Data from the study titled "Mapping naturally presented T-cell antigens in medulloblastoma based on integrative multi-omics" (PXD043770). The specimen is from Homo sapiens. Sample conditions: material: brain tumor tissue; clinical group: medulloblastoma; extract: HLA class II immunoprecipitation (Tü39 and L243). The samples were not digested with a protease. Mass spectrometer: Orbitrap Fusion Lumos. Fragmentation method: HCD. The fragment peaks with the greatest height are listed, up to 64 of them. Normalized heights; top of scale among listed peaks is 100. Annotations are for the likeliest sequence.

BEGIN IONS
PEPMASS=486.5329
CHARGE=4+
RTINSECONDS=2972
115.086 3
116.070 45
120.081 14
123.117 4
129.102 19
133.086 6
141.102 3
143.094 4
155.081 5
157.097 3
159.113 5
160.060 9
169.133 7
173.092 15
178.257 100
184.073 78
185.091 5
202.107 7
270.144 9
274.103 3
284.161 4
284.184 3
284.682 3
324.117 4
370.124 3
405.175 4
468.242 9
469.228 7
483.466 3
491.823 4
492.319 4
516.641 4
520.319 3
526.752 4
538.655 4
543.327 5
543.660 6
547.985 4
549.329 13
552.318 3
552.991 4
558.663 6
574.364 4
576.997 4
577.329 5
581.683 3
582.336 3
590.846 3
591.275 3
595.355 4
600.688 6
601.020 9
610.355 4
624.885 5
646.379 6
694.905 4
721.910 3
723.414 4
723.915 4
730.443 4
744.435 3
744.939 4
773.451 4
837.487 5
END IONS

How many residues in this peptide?
Residues: 18.

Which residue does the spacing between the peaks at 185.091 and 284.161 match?
It works out to 99.070, which fits valine (V) (residue mass 99.068).

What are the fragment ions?
116.070 (y1); 155.081 (y2-H2O); 157.097 (a2); 173.092 (y2); 185.091 (b2); 270.144 (y3); 284.161 (b3); 558.663 (b15+++); 582.336 (b10++); 646.379 (b11++); 694.905 (b12++); 744.435 (b13++); 744.939 (b13++ 13C); 837.487 (b15++)

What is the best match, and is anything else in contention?
SPVKGYRIVYKPVSVPGP
Confidence: 99%

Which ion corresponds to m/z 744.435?
Peak m/z 744.435 -> b13++: the first 13 residues (SPVKGYRIVYKPV), charge 2+.

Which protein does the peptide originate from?
Collagen alpha-1(XIV) chain (COL14A1, Q05707), residues 854 to 871.